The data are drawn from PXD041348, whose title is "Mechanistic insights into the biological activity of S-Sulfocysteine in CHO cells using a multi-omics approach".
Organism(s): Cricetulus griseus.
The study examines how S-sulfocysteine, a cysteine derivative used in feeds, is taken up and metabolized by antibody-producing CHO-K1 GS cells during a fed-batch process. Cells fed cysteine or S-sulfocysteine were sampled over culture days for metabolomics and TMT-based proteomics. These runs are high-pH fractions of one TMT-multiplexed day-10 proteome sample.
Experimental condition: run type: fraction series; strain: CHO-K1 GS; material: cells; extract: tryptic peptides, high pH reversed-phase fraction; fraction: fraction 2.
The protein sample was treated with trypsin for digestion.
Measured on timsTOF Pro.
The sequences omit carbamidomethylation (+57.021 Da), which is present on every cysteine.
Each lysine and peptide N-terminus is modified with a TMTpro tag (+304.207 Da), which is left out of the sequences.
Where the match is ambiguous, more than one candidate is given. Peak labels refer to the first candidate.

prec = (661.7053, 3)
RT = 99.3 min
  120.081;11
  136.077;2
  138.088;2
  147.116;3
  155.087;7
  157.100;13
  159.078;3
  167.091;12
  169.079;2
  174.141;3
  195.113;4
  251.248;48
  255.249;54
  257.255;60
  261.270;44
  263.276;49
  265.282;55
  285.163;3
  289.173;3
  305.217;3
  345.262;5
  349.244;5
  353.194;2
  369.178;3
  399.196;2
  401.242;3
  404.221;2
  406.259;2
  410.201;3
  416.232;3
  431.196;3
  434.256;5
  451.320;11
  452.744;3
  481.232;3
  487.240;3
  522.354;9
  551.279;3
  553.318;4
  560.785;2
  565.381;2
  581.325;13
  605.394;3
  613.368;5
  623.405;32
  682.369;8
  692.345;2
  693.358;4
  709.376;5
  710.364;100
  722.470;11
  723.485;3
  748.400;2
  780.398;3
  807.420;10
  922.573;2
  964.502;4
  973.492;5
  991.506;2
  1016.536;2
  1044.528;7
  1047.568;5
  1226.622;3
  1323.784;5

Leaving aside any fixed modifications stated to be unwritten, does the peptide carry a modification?
No, none.

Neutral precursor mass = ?
1982.094 Da, the result of (m/z minus 1.00728) times 3.

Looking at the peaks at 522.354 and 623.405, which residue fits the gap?
For a gap of 101.051, the match is threonine (T), with residue mass 101.048.

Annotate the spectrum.
120.081 [imm. F]; 406.259 [a_1]; 410.201 [int PPSAG]; 434.256 [b_1]; 451.320 [y_1]; 522.354 [y_2]; 581.325 [b_2]; 605.394 [y_3-H2O]; 623.405 [y_3]; 682.369 [a_3]; 710.364 [b_3]; 722.470 [y_4]; 807.420 [b_4]; 973.492 [b_6-H2O]; 991.506 [b_6]; 1044.528 [b_7-H2O]

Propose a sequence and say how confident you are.
EFEPPSAGAAVTAK
Probability correct: 99%

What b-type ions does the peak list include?
b1, b2, b3, b4 and b6.

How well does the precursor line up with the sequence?
Using the theoretical m/z of 661.7063, one obtains an error of -1.5 ppm.

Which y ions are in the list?
y1, y2, y3 and y4.

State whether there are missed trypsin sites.
Count: 0.